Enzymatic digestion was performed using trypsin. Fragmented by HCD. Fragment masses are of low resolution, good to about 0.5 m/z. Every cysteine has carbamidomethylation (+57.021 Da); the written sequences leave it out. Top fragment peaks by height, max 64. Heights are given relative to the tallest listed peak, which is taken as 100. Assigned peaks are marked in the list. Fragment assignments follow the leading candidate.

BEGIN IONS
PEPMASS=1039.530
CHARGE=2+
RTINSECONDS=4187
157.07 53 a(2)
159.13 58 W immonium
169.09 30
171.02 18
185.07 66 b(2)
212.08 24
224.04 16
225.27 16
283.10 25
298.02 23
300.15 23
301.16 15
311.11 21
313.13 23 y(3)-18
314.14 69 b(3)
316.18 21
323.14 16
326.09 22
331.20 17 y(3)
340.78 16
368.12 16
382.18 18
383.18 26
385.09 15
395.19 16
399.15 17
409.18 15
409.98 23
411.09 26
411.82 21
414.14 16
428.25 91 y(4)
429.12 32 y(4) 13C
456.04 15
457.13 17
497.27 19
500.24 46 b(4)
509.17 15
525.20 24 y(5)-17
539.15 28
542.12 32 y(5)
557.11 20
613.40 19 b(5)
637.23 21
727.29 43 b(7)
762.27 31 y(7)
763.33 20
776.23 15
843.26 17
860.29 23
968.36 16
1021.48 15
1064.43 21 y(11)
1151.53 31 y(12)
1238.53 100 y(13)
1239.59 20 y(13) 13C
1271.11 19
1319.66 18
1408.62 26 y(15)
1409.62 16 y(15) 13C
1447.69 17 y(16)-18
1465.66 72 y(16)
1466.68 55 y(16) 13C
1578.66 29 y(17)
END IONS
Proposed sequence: ALEWLGGISSGGSTGYNPALK
Confidence in the match: 0.99
Modifications: none; Chemical formula: C93H144N24O30; Theoretical neutral mass: 2077.0480 Da; Bond coverage: 13 of 20; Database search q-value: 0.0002; Observed mass: 2077.045 Da